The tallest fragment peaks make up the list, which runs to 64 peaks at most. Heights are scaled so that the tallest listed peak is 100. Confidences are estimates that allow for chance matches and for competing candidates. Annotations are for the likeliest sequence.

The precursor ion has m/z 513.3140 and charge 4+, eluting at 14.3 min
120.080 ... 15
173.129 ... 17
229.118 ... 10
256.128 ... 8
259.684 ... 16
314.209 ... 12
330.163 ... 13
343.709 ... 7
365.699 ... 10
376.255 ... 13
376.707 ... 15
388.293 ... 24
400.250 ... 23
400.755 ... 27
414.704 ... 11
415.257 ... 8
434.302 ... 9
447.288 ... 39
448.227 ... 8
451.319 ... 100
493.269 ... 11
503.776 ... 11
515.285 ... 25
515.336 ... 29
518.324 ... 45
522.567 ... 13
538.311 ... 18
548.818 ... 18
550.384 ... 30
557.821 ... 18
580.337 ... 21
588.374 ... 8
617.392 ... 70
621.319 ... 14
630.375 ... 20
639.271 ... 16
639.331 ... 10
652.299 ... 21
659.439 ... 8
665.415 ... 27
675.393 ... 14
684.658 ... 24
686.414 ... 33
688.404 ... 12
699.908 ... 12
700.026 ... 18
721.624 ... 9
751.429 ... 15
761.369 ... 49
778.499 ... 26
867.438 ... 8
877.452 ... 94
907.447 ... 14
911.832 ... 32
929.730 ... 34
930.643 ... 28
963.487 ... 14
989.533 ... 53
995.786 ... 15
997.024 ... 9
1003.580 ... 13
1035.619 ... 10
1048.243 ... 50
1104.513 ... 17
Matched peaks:
451.319  y1
550.384  y2
665.415  y3
778.499  y4
376.255  b1
447.288  b2
518.324  b3
617.392  b4
686.414  b5-H2O
330.163  internal SLE
Sequence: [TMTpro]-AAAVSLENVLLDVK[TMTpro]
Match confidence: 99%
Other possibilities: nothing close
Intensity explained: 28%
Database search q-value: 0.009
Stretches of unproven order: S5-L10

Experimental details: The sample was prepared from Homo sapiens. The proteins were cleaved with trypsin. Instrument and fragmentation method: Orbitrap Astral, HCD.